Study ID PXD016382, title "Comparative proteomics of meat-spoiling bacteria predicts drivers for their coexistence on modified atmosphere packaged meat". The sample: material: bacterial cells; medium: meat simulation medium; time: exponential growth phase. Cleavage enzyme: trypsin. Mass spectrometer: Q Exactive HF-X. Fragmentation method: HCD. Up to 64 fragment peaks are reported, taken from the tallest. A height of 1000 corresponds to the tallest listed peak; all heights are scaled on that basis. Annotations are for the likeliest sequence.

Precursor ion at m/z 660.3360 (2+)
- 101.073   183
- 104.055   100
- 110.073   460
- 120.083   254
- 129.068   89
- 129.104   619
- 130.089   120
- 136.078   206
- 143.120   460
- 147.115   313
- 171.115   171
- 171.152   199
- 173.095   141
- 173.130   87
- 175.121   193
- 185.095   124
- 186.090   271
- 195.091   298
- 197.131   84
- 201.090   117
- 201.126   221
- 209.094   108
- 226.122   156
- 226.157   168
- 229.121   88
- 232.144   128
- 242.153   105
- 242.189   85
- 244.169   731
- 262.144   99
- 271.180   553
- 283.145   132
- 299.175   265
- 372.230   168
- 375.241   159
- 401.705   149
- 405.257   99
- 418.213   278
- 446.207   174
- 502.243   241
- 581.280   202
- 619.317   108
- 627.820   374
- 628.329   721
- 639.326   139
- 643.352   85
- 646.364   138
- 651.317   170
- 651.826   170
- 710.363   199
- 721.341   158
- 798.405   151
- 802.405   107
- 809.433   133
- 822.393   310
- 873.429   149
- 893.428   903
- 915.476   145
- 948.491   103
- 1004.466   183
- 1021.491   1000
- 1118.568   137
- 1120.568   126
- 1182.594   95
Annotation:
104.055 → immonium M
110.073 → immonium H
120.083 → immonium F
130.089 → y1-17
147.115 → y1
195.091 → b2
262.144 → y2
628.329 → parent-64^2+
651.317 → parent-18^2+
1182.594 → y10
Rank 1: HGQTIFNM(+15.99)LDK (uncertain, 60%); or anything else (uncertain, 40%)
Measured neutral mass: 1318.657 Da